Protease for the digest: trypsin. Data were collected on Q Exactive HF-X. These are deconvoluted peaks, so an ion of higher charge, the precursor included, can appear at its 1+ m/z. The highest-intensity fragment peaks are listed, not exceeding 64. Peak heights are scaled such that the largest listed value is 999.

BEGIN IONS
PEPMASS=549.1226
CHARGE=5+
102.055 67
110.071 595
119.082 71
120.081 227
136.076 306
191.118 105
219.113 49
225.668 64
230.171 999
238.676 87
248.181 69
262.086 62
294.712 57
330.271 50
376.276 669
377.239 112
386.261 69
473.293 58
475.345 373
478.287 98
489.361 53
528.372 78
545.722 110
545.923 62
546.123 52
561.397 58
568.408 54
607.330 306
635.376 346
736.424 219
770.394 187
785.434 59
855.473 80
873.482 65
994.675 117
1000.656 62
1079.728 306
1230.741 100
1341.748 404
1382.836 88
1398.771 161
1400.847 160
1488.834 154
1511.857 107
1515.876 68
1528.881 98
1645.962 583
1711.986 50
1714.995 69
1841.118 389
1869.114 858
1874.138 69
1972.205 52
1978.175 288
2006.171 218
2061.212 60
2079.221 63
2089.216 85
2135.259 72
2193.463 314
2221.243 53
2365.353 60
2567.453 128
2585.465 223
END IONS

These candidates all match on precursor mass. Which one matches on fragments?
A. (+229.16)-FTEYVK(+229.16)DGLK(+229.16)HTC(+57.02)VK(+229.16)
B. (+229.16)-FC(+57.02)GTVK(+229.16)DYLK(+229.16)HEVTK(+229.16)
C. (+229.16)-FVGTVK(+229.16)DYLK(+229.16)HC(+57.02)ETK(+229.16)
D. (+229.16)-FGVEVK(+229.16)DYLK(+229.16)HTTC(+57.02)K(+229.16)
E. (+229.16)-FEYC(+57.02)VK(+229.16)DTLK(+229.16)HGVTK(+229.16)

Answer: A

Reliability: near certain, 99%
Assignments:
102.055  imm. E
110.071  imm. H
120.081  imm. F
136.076  imm. Y
230.171  intact tag
262.086  int. TC(+57.02)
376.276  y(1)
377.239  b(1)
473.293  int. K(+229.16)D
475.345  y(2)
478.287  b(2)
528.372  int. GLK(+229.16)
545.722  precursor-NH3(5+)
545.923  precursor-NH3(5+) 13C
546.123  precursor-NH3(5+) 13C2
607.330  b(3)
635.376  y(3)
736.424  y(4)
770.394  b(4)
855.473  y(5)-H2O
873.482  y(5)
1230.741  y(6)
1341.748  b(7)
1382.836  y(8)-H2O
1398.771  b(8)
1400.847  y(8)
1511.857  b(9)
1515.876  y(9)
1841.118  a(10)
1869.114  b(10)
1972.205  y(11)
1978.175  a(11)
2006.171  b(11)
2089.216  b(12)-H2O
2135.259  y(12)
2365.353  y(14)